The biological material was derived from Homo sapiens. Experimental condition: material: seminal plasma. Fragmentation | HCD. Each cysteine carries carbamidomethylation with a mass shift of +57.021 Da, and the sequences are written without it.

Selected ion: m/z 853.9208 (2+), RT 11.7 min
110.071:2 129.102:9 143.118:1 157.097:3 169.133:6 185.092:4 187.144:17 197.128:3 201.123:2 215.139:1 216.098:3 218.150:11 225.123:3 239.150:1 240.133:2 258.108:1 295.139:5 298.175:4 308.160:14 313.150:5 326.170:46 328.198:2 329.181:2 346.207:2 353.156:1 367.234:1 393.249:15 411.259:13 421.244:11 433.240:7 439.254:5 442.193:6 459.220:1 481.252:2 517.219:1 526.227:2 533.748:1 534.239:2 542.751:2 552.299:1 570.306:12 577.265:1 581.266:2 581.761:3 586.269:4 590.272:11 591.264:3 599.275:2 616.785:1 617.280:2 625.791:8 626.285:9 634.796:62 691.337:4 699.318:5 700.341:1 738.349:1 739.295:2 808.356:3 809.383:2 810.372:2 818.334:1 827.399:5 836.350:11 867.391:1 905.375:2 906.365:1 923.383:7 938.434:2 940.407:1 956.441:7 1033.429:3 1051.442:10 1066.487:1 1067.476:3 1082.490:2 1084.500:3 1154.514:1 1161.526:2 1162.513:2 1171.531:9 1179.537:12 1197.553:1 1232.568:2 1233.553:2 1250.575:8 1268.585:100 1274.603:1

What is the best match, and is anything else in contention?
(pyro)-QITIPSQEQEHSQKA (almost certain)

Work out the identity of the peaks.
y11 1268.585
y11++ 634.796
b3 326.170
internal IT-CO 187.144
b3-H2O 308.160
a4 411.259
b4-H2O 421.244
y2 218.150
y11-NH3++ 626.285
y10 1171.531
y11-H2O 1250.575
y11-H2O++ 625.791
y8 956.441
y4 433.240
internal PSQE 442.193
y7 827.399
internal PSQ-H2O 295.139
internal PSQ 313.150
b4 439.254
y10++ 586.269
y12++ 691.337
a3 298.175
internal PS 185.092
y9 1084.500
b2 225.123
y9-NH3 1067.476
internal PS-CO 157.097
a2 197.128
internal SQ 216.098
internal HSQK 481.252
y3 346.207
y9-NH3++ 534.239
y3-NH3 329.181
y7-NH3 810.372
y9++ 542.751
immonium H 110.071
y8-H2O 938.434
y2-NH3 201.123
y3-H2O 328.198
y10-H2O++ 577.265
y9-H2O++ 533.748
internal QE 258.108
b11 1274.603
internal HSQ 353.156
internal IT 215.139
y9-H2O 1066.487
y10-NH3 1154.514

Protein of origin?
Semenogelin-1 (SEMG1, P04279), residues 329 to 343.

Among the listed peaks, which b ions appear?
b2, b3, b4 and b11.